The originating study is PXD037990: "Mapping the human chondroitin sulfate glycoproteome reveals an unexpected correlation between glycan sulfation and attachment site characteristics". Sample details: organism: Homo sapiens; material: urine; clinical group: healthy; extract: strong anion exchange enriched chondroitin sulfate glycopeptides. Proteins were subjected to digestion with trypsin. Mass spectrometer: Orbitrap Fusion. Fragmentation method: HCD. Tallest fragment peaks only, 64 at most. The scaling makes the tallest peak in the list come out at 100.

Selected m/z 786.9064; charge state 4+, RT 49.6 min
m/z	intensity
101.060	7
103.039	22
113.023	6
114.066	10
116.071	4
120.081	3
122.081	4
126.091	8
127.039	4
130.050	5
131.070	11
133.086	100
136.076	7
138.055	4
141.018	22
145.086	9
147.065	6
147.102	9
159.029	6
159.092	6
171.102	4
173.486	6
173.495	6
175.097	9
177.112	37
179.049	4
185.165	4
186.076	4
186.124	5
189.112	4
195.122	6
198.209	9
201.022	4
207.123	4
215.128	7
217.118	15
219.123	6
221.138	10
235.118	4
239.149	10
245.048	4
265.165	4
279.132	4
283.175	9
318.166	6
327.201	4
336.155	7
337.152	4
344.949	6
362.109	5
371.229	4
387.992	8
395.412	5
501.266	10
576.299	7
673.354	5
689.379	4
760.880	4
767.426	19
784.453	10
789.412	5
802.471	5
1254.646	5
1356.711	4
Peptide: IVQPNRDNPEINEPILVESWQATPEQK
How sure: 60%
Fragment ions:
159.092 immonium W
185.165 a(2)
501.266 y(4)
673.354 y(6)